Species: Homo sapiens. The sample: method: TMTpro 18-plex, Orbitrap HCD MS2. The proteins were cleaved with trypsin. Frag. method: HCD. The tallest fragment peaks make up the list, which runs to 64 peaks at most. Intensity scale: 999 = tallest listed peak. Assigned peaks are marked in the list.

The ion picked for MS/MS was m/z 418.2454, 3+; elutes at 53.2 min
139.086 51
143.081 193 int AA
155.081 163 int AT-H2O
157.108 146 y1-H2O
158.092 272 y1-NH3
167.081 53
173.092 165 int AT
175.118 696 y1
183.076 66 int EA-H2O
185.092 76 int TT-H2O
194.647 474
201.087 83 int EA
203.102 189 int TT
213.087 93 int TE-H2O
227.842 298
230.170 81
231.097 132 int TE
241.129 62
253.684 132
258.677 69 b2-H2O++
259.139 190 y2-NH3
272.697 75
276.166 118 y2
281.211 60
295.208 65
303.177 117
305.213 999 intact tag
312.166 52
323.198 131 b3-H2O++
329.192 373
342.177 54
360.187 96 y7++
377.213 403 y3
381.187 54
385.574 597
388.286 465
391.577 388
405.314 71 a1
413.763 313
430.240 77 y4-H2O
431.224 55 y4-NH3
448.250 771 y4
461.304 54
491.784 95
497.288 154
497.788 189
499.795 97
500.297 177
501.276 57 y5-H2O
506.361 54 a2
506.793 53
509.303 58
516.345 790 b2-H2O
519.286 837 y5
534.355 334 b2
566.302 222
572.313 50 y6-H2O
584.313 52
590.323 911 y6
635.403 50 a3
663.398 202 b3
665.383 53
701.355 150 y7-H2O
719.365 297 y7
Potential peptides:
1. K[TMTpro]TEAAATTR 0.95
Modified residues: a TMTpro tag on K1
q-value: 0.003
From protein: Microtubule-associated protein 4 (MAP4, P27816)
Residues: 959-967
Protein's organism: Homo sapiens
Precursor neutral mass: 1251.714 Da